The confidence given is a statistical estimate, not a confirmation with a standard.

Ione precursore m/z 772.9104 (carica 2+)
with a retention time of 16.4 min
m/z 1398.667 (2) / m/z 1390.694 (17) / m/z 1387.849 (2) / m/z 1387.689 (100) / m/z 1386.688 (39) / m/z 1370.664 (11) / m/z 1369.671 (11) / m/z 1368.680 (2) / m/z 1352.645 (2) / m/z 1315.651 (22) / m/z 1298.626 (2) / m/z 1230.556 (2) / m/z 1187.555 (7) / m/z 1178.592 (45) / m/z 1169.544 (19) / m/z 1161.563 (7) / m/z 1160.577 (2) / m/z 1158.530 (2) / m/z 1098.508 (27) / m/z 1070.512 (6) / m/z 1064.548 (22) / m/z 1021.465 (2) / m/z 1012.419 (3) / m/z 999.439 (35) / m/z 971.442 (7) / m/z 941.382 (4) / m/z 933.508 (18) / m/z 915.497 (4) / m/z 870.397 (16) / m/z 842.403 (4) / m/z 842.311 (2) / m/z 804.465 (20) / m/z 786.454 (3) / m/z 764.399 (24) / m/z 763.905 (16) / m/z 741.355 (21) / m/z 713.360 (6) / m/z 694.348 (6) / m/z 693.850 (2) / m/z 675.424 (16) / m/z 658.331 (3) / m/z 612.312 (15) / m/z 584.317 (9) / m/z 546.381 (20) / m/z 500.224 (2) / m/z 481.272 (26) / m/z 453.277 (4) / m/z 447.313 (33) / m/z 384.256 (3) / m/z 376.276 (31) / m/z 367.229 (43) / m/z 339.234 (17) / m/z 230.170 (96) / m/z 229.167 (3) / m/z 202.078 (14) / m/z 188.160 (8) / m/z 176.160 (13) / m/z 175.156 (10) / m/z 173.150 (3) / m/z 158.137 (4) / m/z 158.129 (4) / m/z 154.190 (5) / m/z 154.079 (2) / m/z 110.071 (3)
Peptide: (tmt)-HNMEEEVAK(tmt) 0.99
Monoisotopic mass: 1543.8070 Da
Precursor error: -0.5 ppm
Matched intensity: 66%
Bond coverage: 8 of 8
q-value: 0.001
Protein: Polysaccharide export protein (EU348_16760, A0A411DQV3)
Protein positions: 31-39
Measured neutral mass: 1543.806 Da
Order not shown by the fragments: none
Peak annotations: 376.276 -> y(1)+ | 447.313 -> y(2)+ | 546.381 -> y(3)+ | 675.424 -> y(4)+ | 804.465 -> y(5)+ | 933.508 -> y(6)+ | 1064.548 -> y(7)+ | 1178.592 -> y(8)+ | 367.229 -> b(1)+ | 481.272 -> b(2)+ | 612.312 -> b(3)+ | 741.355 -> b(4)+ | 870.397 -> b(5)+ | 999.439 -> b(6)+ | 500.224 -> b(6)++ | 1098.508 -> b(7)+ | 1169.544 -> b(8)+ | 786.454 -> y(5)-H2O+ | 915.497 -> y(6)-H2O+ | 1160.577 -> y(8)-H2O+ | 1161.563 -> y(8)-NH3+ | 339.234 -> a(1)+ | 453.277 -> a(2)+ | 584.317 -> a(3)+ | 713.360 -> a(4)+ | 842.403 -> a(5)+ | 971.442 -> a(6)+ | 1070.512 -> a(7)+ | 763.905 -> precursor-H2O++ | 764.399 -> precursor-NH3++ | 110.071 -> immonium H | 230.170 -> intact tag

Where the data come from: Source organism: Chryseobacterium sp. P567. The protease used was trypsin. Instrument used: Orbitrap Exploris 480. Fragmentation used: HCD.